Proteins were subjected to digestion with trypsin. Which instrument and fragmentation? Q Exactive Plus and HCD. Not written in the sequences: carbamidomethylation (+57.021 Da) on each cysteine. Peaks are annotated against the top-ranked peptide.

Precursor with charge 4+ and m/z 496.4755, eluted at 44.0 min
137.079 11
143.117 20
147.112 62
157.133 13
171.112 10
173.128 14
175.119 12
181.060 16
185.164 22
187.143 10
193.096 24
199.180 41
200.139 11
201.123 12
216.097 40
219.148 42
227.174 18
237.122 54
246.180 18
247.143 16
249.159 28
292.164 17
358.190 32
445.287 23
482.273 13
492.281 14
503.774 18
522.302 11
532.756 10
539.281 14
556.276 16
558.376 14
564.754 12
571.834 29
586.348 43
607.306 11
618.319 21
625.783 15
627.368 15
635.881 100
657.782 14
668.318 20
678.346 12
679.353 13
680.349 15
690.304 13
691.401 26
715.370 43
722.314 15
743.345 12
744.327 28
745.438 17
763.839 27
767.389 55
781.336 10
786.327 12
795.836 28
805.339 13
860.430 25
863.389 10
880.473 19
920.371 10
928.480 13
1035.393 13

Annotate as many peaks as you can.
y1 at 147.112, a2 at 237.122, b13^2+ at 795.836, y2 at 246.180, y4 at 556.276, y11-CH4SO^2+ at 625.783, y11^2+ at 657.782, y4-CH4SO at 492.281, y9^2+ at 564.754, y6 at 786.327, y5-CH4SO at 607.306, b9-H2O^2+ at 532.756

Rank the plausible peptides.
TYKFEGEARDN[Deamidated]DYM[Oxidation]VK [0.95]

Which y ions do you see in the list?
y1, y2, y4, y6, y9 and y11.

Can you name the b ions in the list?
b13.

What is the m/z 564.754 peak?
The signal at m/z 564.754 is annotated y9^2+: the last 9 residues (ARDNDYMVK), charge 2+.